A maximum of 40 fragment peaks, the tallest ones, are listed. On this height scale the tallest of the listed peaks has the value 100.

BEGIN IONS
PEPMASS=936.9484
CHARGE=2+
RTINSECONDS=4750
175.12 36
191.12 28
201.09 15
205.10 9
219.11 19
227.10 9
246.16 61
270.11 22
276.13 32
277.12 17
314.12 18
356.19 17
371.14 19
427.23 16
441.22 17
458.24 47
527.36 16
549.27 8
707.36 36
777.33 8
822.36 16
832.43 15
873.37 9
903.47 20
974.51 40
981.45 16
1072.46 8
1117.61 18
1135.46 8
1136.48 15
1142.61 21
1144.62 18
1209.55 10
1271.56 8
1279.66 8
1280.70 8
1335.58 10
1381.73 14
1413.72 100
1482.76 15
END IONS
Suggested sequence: EAMGAPGDGIAAQFVPDAR (confidence 99%)
Theoretical neutral mass: 1871.8836 Da; Explained intensity: 58%; Bonds covered: 9 of 18; Taxon: Paracoccus denitrificans; Stretches of unproven order: E1-A2, M3-A5, P6-D8, G9-I10, Q13-V15, P16-D17
Marked peaks:
175.12	y(1)
201.09	b(2)
246.16	y(2)
270.11	int PGD
276.13	int QF
314.12	b(3)-H2O
371.14	b(4)-H2O
458.24	y(4)
707.36	y(14) 2+
832.43	y(7)
903.47	y(8)
974.51	y(9)
1144.62	y(11)
1413.72	y(14)

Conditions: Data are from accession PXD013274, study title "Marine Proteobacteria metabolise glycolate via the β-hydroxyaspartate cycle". Origin (species): Paracoccus denitrificans PD1222. Conditions of this sample: strain: PD1222; material: cells; time: mid-exponential phase; extract: SDS lysate, tryptic peptides (SP3). The peptides come from proteins digested with trypsin. Which instrument? Q Exactive.